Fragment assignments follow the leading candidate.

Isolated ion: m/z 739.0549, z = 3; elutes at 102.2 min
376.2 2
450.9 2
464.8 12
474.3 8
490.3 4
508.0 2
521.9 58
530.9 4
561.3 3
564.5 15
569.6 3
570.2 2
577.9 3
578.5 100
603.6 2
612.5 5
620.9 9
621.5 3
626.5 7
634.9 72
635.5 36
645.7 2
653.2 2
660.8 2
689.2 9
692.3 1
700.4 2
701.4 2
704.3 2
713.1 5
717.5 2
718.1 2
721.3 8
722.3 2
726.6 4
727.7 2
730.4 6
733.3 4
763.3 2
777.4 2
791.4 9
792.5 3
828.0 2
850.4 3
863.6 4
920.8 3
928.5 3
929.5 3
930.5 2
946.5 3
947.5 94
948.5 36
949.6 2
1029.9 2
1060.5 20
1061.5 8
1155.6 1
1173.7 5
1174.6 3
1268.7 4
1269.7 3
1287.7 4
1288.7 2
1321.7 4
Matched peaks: 490.3 y2, 561.3 y3, 721.3 y4, 850.4 y5, 947.5 y6, 1060.5 y7, 530.9 y7 2+, 1173.7 y8, 1287.7 y9, 713.1 y10 2+, 692.3 b5, 791.4 b6, 928.5 b7, 464.8 b7 2+, 521.9 b8 2+, 1155.6 b9, 578.5 b9 2+, 1268.7 b10, 634.9 b10 2+, 722.3 y4 M+1, 792.5 b6 M+1, 948.5 y6 M+1, 1061.5 y7 M+1, 1174.6 y8 M+1, 1288.7 y9 M+1
ID: (+229.16)-SSSSNVHNILPEC(+57.02)ANK(+229.16) (99%)
Modified residues: a TMT 6/10/11-plex tag on the N-terminus, carbamidomethylation on C13 and a TMT 6/10/11-plex tag on K16 | Molecular formula: C87[13C]8H157N25[15N]2O31S | Monoisotopic mass: 2214.1469 Da | Precursor error: -1.8 ppm | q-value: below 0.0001 | From protein: IQ motif containing GTPase activating protein 2 (Iqgap2, A0A8I6AM38) | Location: 563-578 | Taxon: Rattus norvegicus | Order not shown by the fragments: S1-N5, N15-K16

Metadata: In terms of species, the sample is from Rattus norvegicus. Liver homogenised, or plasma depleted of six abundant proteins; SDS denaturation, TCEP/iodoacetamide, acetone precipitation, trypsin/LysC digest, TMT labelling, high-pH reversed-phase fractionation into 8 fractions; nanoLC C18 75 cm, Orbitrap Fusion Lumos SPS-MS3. The sample: strain: Han Wistar (RjHan:WI); time: 12 weeks on diet; diet: CDAA and CSAA animals mixed in one TMT plex. Proteolysis was carried out with trypsin. Spectra from Orbitrap Fusion Lumos, fragmentation method CID. Fragment m/z values are accurate only to about 0.5.